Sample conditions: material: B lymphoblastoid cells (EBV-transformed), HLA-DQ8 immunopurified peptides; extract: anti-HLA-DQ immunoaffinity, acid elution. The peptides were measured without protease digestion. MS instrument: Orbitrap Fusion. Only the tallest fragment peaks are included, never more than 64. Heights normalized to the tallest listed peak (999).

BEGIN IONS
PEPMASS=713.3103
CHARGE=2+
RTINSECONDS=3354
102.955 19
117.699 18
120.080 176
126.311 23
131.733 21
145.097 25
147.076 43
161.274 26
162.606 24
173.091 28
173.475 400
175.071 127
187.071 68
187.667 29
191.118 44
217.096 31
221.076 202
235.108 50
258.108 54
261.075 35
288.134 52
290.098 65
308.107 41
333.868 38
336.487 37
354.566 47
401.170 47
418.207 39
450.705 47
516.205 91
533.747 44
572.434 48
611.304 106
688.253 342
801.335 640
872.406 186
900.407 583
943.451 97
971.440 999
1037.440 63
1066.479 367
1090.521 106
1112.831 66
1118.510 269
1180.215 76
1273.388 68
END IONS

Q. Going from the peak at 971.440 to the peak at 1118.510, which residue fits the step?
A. A gap of 147.070 fits phenylalanine (F), residue mass 147.068.

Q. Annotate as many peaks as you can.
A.
221.076  y2 +SD
308.107  y3 +S
516.205  b4
688.253  b6 +GD
801.335  b7 +L
900.407  b8 +V
450.705  b8++
971.440  b9 +A
1118.510  b10 +F
290.098  y3-H2O
872.406  a8
943.451  a9
1090.521  a10
147.076  internal SS-CO
175.071  internal SS
217.096  internal FS-H2O
235.108  internal FS
120.080  imm F

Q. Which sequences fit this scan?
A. RDEDGDLVAFSSD
Estimated confidence: confident

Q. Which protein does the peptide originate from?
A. Sequestosome-1 (SQSTM1, Q13501), residues 68 to 80.

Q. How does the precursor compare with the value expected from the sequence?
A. The calculated m/z comes out at 713.3101, for an error of +0.3 ppm.

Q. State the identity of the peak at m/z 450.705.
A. The peak at m/z 450.705 is assigned to b8++, which represents the first 8 residues (RDEDGDLV), charge 2+.